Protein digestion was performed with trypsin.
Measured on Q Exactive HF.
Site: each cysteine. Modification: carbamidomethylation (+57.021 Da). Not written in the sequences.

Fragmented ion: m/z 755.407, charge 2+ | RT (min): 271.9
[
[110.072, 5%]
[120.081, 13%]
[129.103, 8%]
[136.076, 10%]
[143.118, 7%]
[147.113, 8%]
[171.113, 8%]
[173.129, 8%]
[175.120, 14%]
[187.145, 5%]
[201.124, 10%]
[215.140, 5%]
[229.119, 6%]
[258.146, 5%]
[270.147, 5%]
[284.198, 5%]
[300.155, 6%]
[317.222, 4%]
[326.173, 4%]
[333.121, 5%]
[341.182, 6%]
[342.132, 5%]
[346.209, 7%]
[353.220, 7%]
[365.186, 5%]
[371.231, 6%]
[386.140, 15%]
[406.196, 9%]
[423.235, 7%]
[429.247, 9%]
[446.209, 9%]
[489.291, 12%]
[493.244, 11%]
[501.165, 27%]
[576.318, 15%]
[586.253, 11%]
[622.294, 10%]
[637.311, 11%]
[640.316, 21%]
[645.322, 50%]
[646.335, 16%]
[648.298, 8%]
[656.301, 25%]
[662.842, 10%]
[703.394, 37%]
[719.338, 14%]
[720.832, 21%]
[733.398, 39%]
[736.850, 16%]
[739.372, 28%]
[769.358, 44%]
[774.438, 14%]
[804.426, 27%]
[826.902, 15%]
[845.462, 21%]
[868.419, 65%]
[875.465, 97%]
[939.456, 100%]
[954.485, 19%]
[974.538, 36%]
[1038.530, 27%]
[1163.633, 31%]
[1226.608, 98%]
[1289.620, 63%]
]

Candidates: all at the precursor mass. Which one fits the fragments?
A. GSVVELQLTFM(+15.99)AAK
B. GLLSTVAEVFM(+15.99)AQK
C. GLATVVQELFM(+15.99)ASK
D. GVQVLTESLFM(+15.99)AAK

B, sequence GLLSTVAEVFM(+15.99)AQK.

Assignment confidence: 99%
Peak annotations:
- y8, 939.456
- y11, 1226.608
- y8-CH4SO, 875.465
- y7, 868.419
- y6, 739.372
- y9, 1038.530
- y7-CH4SO, 804.426
- y5, 640.316
- y5-CH4SO, 576.318
- imm F, 120.081
- y4, 493.244
- y4-CH4SO, 429.247
- y1, 147.113
- y1-H2O, 129.103
- b2, 171.113
- a2, 143.118
- y3, 346.209
- b4-H2O, 353.220
- b4, 371.231
- internal VAE, 300.155
- y2-NH3, 258.146
- b3, 284.198